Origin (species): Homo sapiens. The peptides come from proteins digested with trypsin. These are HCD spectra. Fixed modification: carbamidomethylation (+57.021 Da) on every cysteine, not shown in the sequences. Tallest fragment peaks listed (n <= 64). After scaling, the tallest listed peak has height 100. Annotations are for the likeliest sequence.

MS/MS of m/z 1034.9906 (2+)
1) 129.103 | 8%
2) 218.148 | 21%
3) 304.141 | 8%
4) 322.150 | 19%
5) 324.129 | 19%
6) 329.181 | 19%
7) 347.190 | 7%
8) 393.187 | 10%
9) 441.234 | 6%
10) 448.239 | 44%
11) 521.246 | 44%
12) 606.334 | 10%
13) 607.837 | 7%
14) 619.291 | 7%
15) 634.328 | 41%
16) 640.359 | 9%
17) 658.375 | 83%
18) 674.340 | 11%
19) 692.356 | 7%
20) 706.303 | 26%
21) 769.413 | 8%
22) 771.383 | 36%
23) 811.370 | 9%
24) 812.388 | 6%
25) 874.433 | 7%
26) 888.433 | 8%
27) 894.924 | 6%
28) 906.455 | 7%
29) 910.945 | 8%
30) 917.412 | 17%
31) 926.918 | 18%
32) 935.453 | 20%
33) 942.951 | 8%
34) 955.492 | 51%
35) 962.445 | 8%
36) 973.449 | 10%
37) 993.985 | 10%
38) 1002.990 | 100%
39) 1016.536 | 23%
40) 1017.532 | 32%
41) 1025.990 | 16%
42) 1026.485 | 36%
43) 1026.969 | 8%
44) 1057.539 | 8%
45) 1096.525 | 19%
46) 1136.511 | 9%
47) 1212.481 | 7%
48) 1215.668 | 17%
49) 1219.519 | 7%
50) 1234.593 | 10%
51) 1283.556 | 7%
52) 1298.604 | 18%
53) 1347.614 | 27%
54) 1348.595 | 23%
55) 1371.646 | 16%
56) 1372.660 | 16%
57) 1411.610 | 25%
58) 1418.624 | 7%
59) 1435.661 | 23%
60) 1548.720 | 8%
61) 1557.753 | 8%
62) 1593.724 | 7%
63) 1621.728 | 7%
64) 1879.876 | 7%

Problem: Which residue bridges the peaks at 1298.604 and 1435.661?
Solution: The observed gap, 137.057, agrees with the residue mass of histidine (H), 137.059.

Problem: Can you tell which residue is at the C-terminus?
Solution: Lysine (K)

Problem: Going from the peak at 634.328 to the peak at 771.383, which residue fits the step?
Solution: Observed difference: 137.055. Matching residue: histidine (H). Residue mass: 137.059.

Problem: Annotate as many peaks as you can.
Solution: y2 at 218.148; y3 at 347.190; y4 at 448.239; y6 at 658.375; y9 at 1096.525; y11 at 1298.604; y12 at 1435.661; y13 at 1548.720; y15++ at 874.433; y16++ at 942.951; b3 at 322.150; b4 at 393.187; b5 at 521.246; b6 at 634.328; b7 at 771.383; b9 at 973.449; b10 at 1136.511; b11 at 1283.556; b12 at 1411.610; b12++ at 706.303; b14 at 1621.728; b14++ at 811.370; y1-H2O at 129.103; y3-H2O at 329.181; y6-H2O at 640.359; y7-NH3 at 769.413; y11-CH4SO at 1234.593; y12-CH4SO at 1371.646; y12-NH3 at 1418.624; y16-CH4SO++ at 910.945; b3-H2O at 304.141; b16-H2O++ at 917.412; a6 at 606.334; prec-CH4SO++ at 1002.990; prec-H2O++ at 1025.990; prec-NH3++ at 1026.485; PLTE internal at 441.234; y12-CH4SO M+1 at 1372.660

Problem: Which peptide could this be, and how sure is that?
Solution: PSHAQLHSDYM(+15.99)QPLTEAK, 99%

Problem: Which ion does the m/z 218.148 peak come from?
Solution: The peak at m/z 218.148 is the ion y2, which here means the last 2 residues (AK), charge 1+.

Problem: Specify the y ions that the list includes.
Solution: y2, y3, y4, y6, y9, y11, y12, y13, y15 and y16.